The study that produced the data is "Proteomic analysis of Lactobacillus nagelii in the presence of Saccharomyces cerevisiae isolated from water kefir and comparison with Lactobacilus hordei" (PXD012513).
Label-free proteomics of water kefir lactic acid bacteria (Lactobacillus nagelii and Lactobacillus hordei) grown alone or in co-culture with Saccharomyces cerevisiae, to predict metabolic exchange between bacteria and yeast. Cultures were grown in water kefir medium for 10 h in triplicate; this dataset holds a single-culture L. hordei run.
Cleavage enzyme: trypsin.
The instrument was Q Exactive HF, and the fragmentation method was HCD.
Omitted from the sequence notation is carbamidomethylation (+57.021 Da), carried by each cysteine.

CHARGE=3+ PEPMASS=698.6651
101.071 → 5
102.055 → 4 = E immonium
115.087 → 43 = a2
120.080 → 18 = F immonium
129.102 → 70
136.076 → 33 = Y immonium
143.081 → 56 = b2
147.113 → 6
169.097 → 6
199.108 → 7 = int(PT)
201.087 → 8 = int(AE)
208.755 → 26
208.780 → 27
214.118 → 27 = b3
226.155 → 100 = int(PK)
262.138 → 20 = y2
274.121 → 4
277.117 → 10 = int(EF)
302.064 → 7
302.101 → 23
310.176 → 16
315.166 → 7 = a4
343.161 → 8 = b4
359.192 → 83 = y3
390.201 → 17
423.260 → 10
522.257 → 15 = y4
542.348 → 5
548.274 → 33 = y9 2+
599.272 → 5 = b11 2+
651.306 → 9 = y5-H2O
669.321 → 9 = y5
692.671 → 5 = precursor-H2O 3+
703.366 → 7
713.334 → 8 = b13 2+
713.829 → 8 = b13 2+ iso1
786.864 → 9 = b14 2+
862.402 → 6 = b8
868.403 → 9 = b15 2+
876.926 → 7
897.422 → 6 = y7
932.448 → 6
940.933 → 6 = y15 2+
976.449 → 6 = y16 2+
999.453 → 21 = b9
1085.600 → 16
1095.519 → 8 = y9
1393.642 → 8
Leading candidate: AAAEFEKDHPTEVFYPKD (0.99)
Modifications: none; Chemical formula: C96H136N22O31; Calculated monoisotopic mass: 2092.9742 Da; Mass error: -0.3 ppm; Explained intensity: 69%; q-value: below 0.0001; Neutral mass: 2092.973 Da; Residues the ladder does not order: F5-D8, P10-T11, E12-V13, K17-D18